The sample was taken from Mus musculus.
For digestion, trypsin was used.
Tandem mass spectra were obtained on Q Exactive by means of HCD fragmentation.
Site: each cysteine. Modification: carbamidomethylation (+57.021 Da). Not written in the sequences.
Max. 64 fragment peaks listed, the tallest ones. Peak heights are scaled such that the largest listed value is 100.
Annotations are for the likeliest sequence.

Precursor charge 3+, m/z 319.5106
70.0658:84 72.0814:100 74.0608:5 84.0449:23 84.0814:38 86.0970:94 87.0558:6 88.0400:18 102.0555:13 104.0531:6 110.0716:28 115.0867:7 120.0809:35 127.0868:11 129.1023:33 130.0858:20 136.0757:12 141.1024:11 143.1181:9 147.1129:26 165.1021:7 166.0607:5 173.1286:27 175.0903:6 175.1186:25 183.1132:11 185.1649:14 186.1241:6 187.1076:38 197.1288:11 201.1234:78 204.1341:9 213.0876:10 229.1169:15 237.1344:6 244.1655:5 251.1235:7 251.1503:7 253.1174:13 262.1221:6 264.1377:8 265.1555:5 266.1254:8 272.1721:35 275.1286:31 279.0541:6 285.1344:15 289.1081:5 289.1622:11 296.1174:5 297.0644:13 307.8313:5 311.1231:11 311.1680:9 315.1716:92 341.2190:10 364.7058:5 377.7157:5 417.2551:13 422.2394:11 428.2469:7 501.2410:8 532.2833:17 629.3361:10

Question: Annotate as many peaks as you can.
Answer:
- Imm-P, 70.07
- Imm-V, 72.08
- y1²⁺, 74.06
- Imm-K-NH3, 84.08
- Imm-L/I, 86.10
- Imm-N, 87.06
- a1, 88.04
- y1-H2O, 129.10
- y1-NH3, 130.09
- y1, 147.11
- internal VP, 197.13
- a2, 201.12
- internal PD, 213.09
- b2, 229.12
- y5²⁺, 315.17
- y6²⁺, 364.71
- y3, 417.26
- y4, 532.28
- y5, 629.34

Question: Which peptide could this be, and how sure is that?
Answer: DLVPDNRK
Confidence: firm
Also possible: -

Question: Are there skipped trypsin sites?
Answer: 1, namely after R7.

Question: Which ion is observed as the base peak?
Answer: That's Imm-V at m/z 72.0814, in other words the immonium ion of valine.

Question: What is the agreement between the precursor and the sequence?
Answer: Theoretical m/z 319.5102; mass error +1.3 ppm.

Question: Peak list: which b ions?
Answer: b2.